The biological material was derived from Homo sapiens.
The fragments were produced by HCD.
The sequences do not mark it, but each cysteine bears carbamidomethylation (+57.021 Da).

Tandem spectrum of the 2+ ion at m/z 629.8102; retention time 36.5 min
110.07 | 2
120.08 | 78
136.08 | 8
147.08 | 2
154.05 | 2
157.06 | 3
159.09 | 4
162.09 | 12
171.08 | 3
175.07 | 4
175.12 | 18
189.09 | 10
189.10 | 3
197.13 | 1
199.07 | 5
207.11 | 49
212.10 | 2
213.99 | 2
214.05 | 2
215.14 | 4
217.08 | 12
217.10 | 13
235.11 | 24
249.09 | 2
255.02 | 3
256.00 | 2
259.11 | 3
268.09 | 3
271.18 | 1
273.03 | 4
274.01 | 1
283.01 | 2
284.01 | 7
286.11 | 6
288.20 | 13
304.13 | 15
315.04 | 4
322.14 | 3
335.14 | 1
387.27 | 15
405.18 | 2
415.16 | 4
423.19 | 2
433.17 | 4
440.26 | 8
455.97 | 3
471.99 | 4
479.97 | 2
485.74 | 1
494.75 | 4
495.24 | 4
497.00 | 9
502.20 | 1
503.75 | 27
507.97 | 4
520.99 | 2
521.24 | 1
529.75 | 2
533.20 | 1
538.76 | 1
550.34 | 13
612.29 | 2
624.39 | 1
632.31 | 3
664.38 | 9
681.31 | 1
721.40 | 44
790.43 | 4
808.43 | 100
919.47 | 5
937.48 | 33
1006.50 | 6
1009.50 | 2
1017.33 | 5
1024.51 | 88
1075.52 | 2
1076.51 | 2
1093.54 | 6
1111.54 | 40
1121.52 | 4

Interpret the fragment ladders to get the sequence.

Given a precursor m/z of 629.8102 and a charge of 2+, the neutral mass equals 1257.606 Da.

y series read C-terminus first; origin at water plus a proton (19.018):
y1 175.12: +156.10 = R
y2 288.20: +113.08 = L/I
y3 387.27: +99.07 = V
y4 550.34: +163.07 = Y
y5 664.38: +114.04 = N
y6 721.40: +57.02 = G
y7 808.43: +87.03 = S
y8 937.48: +129.05 = E
y9 1024.51: +87.03 = S
y10 1111.54: +87.03 = S
From the last y ion to the whole peptide (MH+): 147.07 = F

b ions in order from the N-terminus, measured from a proton (1.007):
b2 235.11: +234.10 = a gap that may be A + Y, or F + S, or H + P (this step gives no order)
b3 322.14: +87.03 = S

The matching peptide is FSSESGNYVIR; 1257.599 Da is its calculated mass. These steps cannot tell L from I.

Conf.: secure, 99%
Peak annotations: y7 at 808.43 | y9 at 1024.51 | F immonium at 120.08 | a2 at 207.11 | y6 at 721.40 | y10 at 1111.54 | y8 at 937.48 | y9-H2O++ at 503.75 | b2 at 235.11 | y1 at 175.12 | y3 at 387.27 | b3-H2O at 304.13 | y4 at 550.34 | b2-H2O at 217.10 | y2 at 288.20 | SE internal at 217.08 | SE-CO internal at 189.09 | y5 at 664.38 | Y immonium at 136.08 | y10-H2O at 1093.54 | y9-H2O at 1006.50 | y8-H2O at 919.47 | SE-H2O internal at 199.07 | b4-H2O at 433.17 | y7-H2O at 790.43 | SS internal at 175.07 | SS-H2O internal at 157.06 | SGN internal at 259.11 | b3 at 322.14 | SS-CO internal at 147.08 | y2-NH3 at 271.18 | GNY internal at 335.14